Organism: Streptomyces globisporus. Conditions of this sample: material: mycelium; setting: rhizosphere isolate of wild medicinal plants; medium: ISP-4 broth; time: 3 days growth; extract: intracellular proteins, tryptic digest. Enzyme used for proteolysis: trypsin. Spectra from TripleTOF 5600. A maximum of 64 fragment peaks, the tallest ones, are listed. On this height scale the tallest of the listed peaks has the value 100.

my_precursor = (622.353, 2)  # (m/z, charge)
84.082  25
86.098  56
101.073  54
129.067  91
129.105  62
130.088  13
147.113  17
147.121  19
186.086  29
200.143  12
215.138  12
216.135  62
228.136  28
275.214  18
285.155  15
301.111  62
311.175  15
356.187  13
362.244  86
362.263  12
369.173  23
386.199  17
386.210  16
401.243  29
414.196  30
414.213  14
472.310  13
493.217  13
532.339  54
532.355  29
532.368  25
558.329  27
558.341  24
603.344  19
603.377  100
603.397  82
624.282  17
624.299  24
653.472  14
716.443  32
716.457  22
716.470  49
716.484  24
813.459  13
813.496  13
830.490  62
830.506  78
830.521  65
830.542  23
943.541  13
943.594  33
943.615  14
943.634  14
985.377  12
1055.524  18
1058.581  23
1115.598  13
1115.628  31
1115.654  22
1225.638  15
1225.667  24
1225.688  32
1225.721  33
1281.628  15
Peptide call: GAGDLNIAGISKK - secure, 99%
Chemical formula: C53H94N16O18; Intensity explained: 41%; Bonds covered: 9 of 12; Protein: Dihydrolipoamide acetyltransferase component of pyruvate dehydrogenase complex (SGL43_01284, A0ABM9GSL2); Protein's organism: Streptomyces globisporus
Annotated peaks:
- 603.377: y6
- 129.067: b2
- 362.244: y3
- 830.506: y8
- 301.111: b4
- 86.098: imm. L/I
- 532.339: y5
- 716.470: y7
- 943.594: y9
- 414.196: b5
- 186.086: b3
- 558.329: y11^2
- 84.082: imm. K-NH3
- 624.299: b7-NH3
- 1115.654: y11
- 147.113: y1
- 813.496: y8-NH3
- 130.088: y1-NH3